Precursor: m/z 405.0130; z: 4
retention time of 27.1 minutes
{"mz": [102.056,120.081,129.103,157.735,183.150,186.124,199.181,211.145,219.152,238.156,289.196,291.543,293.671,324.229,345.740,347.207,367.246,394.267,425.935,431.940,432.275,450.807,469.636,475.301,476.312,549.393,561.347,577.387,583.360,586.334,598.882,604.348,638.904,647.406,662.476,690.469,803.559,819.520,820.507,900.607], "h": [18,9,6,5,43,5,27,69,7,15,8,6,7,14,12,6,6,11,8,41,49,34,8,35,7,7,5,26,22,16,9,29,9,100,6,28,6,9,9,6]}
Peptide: PLIPLRPLLEATRK (prob. 0.98)
Mods: none
Chemical formula: C75H133N21O18
Monoisotopic mass: 1616.0137 Da
Precursor error: +5.6 ppm
Intensity explained: 79%
Order not fixed by the main ion series: P1-L2, L5-R6, A11-K14
Assigned peaks: y11²⁺ (647.41); b2 (211.15); y11³⁺ isotope (432.28); a2 (183.15); y11³⁺ (431.94); y4 (475.30); b8²⁺ (450.81); y5 (604.35); b6 (690.47); internal PLRPL (577.39); Imm-E (102.06); y5-H2O (586.33); y4²⁺ (238.16); b3 (324.23); b6²⁺ (345.74); b7²⁺ (394.27); y10²⁺ (598.88); y12³⁺ (469.64); y5-H2O²⁺ (293.67); y1-H2O (129.10); a6 (662.48); internal PLR (367.25); b8 (900.61)

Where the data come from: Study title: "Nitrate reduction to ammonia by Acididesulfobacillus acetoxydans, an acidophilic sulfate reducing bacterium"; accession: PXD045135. Material from Acididesulfobacillus acetoxydans was analysed. Acididesulfobacillus acetoxydans, an acidophilic sulfate reducer, was grown with nitrate or sulfate as electron acceptor to find enzymes of dissimilatory nitrate reduction to ammonium. Comparative proteomics of four biological replicates per condition was performed. Recorded for this sample: strain: DSM 29876; material: cells; medium: anoxic basal medium with glycerol and yeast extract; time: mid-exponential phase; treatment: nitrate as electron acceptor (20 mM nitrate). Proteolysis: trypsin. The instrument was Orbitrap Exploris 480, and the fragmentation method was HCD.